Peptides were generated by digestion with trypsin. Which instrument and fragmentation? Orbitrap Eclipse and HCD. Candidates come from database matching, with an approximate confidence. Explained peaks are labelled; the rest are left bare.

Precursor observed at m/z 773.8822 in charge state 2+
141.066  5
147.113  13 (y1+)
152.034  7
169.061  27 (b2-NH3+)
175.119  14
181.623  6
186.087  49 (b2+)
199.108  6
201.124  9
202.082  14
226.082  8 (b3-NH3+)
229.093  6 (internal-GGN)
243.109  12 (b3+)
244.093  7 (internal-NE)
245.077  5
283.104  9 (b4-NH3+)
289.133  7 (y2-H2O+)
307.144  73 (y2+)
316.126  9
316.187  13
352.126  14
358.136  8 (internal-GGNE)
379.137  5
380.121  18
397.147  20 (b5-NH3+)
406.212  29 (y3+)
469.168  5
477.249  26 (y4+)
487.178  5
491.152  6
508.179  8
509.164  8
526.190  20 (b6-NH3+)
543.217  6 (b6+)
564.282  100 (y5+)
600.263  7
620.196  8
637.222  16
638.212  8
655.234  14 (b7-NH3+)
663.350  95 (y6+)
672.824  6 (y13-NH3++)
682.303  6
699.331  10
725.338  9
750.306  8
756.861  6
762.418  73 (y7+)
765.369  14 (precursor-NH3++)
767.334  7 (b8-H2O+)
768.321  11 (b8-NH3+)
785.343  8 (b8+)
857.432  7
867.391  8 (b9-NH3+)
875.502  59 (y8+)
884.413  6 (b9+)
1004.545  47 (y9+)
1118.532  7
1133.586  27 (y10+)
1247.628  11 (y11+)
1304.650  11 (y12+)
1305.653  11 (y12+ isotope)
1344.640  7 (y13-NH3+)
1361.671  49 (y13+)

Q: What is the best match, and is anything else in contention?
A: GQGGNEELVVSAVC[Carbamidomethyl]K (prob. 99%)

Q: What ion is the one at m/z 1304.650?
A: At m/z 1304.650: y12+, corresponding to the last 12 residues (GNEELVVSAVCK), charge 1+.

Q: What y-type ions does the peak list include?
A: y1, y2, y3, y4, y5, y6, y7, y8, y9, y10, y11, y12 and y13.